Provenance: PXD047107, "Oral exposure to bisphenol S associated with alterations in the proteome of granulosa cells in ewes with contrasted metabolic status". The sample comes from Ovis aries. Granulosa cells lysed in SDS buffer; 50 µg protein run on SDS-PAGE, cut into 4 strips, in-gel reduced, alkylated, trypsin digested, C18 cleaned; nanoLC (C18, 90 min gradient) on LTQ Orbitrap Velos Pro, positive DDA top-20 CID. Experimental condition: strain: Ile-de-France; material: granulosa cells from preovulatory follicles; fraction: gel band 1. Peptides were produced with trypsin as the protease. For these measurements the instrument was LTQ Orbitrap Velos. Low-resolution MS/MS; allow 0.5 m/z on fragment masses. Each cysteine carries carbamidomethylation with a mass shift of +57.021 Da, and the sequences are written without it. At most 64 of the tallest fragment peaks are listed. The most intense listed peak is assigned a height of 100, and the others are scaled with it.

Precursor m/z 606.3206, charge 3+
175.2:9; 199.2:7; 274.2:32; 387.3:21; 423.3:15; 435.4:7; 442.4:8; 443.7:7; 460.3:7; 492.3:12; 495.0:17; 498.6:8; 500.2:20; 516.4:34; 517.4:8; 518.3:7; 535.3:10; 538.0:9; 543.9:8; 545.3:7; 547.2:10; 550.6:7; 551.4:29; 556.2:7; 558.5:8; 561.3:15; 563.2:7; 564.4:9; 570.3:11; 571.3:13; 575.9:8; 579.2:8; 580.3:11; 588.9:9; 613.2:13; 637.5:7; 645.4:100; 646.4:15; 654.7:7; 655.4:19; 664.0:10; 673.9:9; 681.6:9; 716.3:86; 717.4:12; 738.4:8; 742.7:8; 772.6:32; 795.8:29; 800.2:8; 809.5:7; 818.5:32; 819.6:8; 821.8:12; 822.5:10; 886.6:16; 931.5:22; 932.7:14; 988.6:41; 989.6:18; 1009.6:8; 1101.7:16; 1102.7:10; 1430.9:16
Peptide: YSLQYYLGLAEELVR (0.99)
Mods: none
Molecular formula: C85H129N19O25
Monoisotopic mass: 1815.9407 Da
Error: -0.4 ppm
Precursor neutral mass: 1815.940 Da
Stretches of unproven order: Y1-Q4
Peaks accounted for:
175.2,y_1
274.2,y_2
387.3,y_3
516.4,y_4
645.4,y_5
886.6,y_8
443.7,y_8²⁺
492.3,b_4
655.4,b_5
818.5,b_6
931.5,b_7
988.6,b_8
495.0,b_8²⁺
1101.7,b_9
551.4,b_9²⁺
1430.9,b_12
772.6,b_13²⁺
637.5,b_5-H2O
517.4,y_4 M+1
646.4,y_5 M+1
819.6,b_6 M+1
932.7,b_7 M+1
989.6,b_8 M+1
1102.7,b_9 M+1